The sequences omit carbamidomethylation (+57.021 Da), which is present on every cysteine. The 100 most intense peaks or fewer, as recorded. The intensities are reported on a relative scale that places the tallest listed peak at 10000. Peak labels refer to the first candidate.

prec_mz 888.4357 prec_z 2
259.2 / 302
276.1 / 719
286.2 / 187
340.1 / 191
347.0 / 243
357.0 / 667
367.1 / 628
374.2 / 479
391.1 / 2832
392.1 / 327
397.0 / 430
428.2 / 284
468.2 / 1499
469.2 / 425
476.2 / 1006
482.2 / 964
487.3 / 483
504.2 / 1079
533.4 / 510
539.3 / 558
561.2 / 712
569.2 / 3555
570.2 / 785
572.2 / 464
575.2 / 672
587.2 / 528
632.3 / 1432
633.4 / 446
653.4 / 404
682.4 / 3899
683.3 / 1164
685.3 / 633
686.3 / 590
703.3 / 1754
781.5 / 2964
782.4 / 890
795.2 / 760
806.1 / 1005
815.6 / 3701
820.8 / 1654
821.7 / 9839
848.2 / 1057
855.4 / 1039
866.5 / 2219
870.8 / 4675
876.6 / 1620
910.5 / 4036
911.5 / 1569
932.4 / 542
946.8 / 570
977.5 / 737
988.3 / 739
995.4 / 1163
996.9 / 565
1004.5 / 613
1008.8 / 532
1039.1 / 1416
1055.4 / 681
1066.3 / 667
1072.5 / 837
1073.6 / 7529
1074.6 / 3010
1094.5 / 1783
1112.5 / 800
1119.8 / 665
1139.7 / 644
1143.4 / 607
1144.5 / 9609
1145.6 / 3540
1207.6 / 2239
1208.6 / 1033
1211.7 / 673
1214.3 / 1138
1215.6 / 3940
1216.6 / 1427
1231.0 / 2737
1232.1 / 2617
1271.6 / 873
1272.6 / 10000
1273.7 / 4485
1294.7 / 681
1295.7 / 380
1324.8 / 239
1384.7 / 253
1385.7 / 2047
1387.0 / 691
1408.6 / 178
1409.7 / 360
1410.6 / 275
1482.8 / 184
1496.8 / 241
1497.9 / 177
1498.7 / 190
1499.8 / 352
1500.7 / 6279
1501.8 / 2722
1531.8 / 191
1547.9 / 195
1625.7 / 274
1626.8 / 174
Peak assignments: 259.2 -> b_2-NH3, 276.1 -> b_2, 367.1 -> y_3, 374.2 -> b_3-NH3, 391.1 -> b_3, 392.1 -> b_3 isotope, 476.2 -> a_4, 482.2 -> y_4, 487.3 -> b_4-NH3, 504.2 -> b_4, 533.4 -> a_5, 561.2 -> b_5, 569.2 -> y_5, 570.2 -> y_5 isotope, 632.3 -> b_6, 633.4 -> b_6 isotope, 682.4 -> y_6, 683.3 -> y_6 isotope, 685.3 -> b_7-H2O, 703.3 -> b_7, 781.5 -> y_7, 782.4 -> y_7 isotope, 806.1 -> y_15-H2O++, 866.5 -> b_8, 910.5 -> y_8, 911.5 -> y_8 isotope, 977.5 -> b_9-H2O, 995.4 -> b_9, 1073.6 -> y_9, 1074.6 -> y_9 isotope, 1094.5 -> b_10, 1144.5 -> y_10, 1145.6 -> y_10 isotope, 1207.6 -> b_11, 1208.6 -> b_11 isotope, 1215.6 -> y_11, 1216.6 -> y_11 isotope, 1272.6 -> y_12, 1273.7 -> y_12 isotope, 1294.7 -> b_12, 1295.7 -> b_12 isotope, 1385.7 -> y_13, 1409.7 -> b_13, 1410.6 -> b_13 isotope, 1482.8 -> y_14-H2O, 1496.8 -> b_14, 1497.9 -> b_14 isotope, 1500.7 -> y_14, 1501.8 -> y_14 isotope, 1625.7 -> b_15, 1626.8 -> b_15 isotope
Best hit: FQDLGAAYEVLSDSEK(+4)
Confidence: 99%
Molecular formula: C78H114[2H]4N18O29 | Theoretical neutral mass: 1774.8563 Da | Share of listed intensity explained: 66% | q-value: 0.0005 | Source protein: DnaJ homolog subfamily B member 11 (DNAJB11, Q9UBS4) | Taxon: Homo sapiens | Order not shown by the fragments: F1-Q2

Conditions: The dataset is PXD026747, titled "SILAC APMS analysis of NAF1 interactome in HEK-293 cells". The biological source of the sample is Homo sapiens. Sample conditions: strain: Flp-In T-REx 293; material: cells; time: 3 h induction. Digestion protease: trypsin. Source instrument: LTQ Orbitrap Elite. MS2 resolution: low (0.5 m/z tolerance).